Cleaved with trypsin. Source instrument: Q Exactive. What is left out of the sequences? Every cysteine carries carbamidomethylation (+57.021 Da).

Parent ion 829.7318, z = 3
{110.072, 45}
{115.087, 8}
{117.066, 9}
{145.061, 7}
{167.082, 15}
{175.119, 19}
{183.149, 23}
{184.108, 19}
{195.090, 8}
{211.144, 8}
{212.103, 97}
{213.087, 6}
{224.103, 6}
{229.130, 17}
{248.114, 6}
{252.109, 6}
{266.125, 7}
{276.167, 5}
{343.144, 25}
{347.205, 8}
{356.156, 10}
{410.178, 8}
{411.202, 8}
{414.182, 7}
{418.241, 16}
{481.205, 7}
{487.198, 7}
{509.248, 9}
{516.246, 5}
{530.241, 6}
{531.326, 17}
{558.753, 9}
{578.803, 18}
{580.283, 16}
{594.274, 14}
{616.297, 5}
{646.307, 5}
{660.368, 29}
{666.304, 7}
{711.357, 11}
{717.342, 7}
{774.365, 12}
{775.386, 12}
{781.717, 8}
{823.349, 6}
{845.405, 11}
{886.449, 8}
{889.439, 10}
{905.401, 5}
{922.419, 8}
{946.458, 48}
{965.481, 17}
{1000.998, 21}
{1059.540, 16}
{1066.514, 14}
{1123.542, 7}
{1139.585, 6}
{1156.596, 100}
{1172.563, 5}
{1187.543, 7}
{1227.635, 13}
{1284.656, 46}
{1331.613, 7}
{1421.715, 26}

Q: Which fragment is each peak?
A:
110.072 → H immonium
117.066 → a2
145.061 → b2
175.119 → y1
183.149 → PL-28 internal
184.108 → PN-28 internal
195.090 → HG internal
211.144 → PL internal
212.103 → PN internal
224.103 → b3-18
252.109 → HN internal
266.125 → HGA internal
276.167 → y2
343.144 → PNM internal
347.205 → y3
356.156 → b4
410.178 → GTHN internal
414.182 → PNMA internal
418.241 → y4
487.198 → b5
531.326 → y5
578.803 → y11^2
660.368 → y6
666.304 → b14^2
711.357 → y14^2
781.717 → y23^3
886.449 → y17^2
889.439 → y8
905.401 → b19-18^2
946.458 → y9
965.481 → y19^2
1000.998 → y20^2
1059.540 → y10
1066.514 → y21^2
1123.542 → y22^2
1156.596 → y11
1227.635 → y12
1284.656 → y13
1421.715 → y14

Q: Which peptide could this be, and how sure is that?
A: GSPNMAGTHNVHGAPLGNDEIAATR
Estimated probability: 99%